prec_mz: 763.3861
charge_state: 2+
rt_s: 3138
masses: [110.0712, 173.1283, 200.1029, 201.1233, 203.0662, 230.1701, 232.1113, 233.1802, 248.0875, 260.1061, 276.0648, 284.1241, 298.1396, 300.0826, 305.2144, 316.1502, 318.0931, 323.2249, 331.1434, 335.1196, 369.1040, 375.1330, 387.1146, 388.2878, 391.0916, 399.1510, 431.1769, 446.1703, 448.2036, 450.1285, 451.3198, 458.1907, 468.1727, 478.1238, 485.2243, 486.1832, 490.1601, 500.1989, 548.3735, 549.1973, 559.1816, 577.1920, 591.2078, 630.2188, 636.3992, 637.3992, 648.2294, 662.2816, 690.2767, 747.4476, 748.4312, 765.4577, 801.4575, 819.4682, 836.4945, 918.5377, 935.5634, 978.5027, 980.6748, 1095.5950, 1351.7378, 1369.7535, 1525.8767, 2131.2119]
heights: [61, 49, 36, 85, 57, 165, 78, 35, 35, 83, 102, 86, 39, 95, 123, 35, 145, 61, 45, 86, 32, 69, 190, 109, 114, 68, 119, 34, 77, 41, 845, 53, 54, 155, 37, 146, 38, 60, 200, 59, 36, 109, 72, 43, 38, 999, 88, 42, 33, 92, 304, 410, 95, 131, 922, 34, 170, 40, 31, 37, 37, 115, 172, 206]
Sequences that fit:
  ISDDC[Carbamidomethyl]VAQWK[TMTpro] (0.99)
Chemical formula: C60[13C]7H105N15[15N]2O21S
Calculated monoisotopic mass: 1524.7567 Da
Precursor error: +0.6 ppm
Intensity explained: 68%
Bond coverage: 8 of 9
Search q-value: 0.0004
Protein's organism: Rattus norvegicus
Measured neutral mass: 1524.758 Da
Order taken from the database: I1-S2
Annotation:
  173.1283 a2
  200.1029 int. AQ
  201.1233 b2
  203.0662 int. SD
  232.1113 int. C[Carbamidomethyl]V-CO
  260.1061 int. C[Carbamidomethyl]V
  276.0648 int. DC[Carbamidomethyl]
  298.1396 b3-H2O
  300.0826 int. SDD-H2O
  305.2144 cleaved tag
  316.1502 b3
  318.0931 int. SDD
  331.1434 int. C[Carbamidomethyl]VA
  375.1330 int. DC[Carbamidomethyl]V
  391.0916 int. DDC[Carbamidomethyl]
  431.1769 b4
  446.1703 int. DC[Carbamidomethyl]VA
  451.3198 y1
  478.1238 int. SDDC[Carbamidomethyl]
  490.1601 int. DDC[Carbamidomethyl]V
  591.2078 b5
  637.3992 y2
  662.2816 a6
  690.2767 b6
  747.4476 y3-H2O
  748.4312 y3-NH3
  765.4577 y3
  819.4682 y4-NH3
  836.4945 y4
  918.5377 y5-NH3
  935.5634 y5
  1095.5950 y6

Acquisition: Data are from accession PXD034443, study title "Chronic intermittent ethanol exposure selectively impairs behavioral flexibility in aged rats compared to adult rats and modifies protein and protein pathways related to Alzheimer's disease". Species: Rattus norvegicus. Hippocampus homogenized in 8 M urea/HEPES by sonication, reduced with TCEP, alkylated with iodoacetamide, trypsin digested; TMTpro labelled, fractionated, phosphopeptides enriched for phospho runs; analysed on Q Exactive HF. Protein cleavage by trypsin. The spectra were recorded on Q Exactive HF.